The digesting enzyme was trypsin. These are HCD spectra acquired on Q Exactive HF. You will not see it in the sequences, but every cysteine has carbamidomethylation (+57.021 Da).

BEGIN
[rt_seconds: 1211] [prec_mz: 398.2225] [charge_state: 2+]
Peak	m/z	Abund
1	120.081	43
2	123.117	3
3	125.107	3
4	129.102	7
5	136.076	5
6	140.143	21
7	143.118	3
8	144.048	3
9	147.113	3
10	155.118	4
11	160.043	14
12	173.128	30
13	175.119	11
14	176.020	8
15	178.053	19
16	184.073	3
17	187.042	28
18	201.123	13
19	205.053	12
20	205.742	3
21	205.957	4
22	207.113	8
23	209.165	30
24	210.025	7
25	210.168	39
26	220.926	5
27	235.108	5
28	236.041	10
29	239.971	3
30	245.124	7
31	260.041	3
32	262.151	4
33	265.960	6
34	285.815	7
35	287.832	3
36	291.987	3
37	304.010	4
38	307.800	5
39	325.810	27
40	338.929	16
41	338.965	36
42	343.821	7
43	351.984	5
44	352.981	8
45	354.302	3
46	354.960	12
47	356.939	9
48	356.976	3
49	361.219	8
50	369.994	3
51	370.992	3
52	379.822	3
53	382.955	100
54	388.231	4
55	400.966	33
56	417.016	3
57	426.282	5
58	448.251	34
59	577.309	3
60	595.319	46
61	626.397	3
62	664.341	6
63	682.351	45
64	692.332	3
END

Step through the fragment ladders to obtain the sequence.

Precursor m/z 398.2225, charge 2+, neutral mass 794.430 Da.

From the C-terminus, the y series, with water plus one proton (19.018) as its origin:
y1 175.119: +156.101 = R
y2 262.151: +87.032 = S
y3 361.219: +99.068 = V
y4 448.251: +87.032 = S
y5 595.319: +147.068 = F
y6 682.351: +87.032 = S
Subtract the last y ion from the whole peptide (MH+): 113.09 = L/I

For the matched peptide, LSFSVSR, the calculated mass is 794.429 Da. Caveat: nothing in these steps tells L from I.

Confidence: 99%
Fragment matches: 175.119 = y1, 262.151 = y2, 361.219 = y3, 448.251 = y4, 595.319 = y5, 682.351 = y6, 201.123 = b2, 245.124 = y2-NH3, 577.309 = y5-H2O, 664.341 = y6-H2O, 173.128 = a2, 120.081 = imm(F)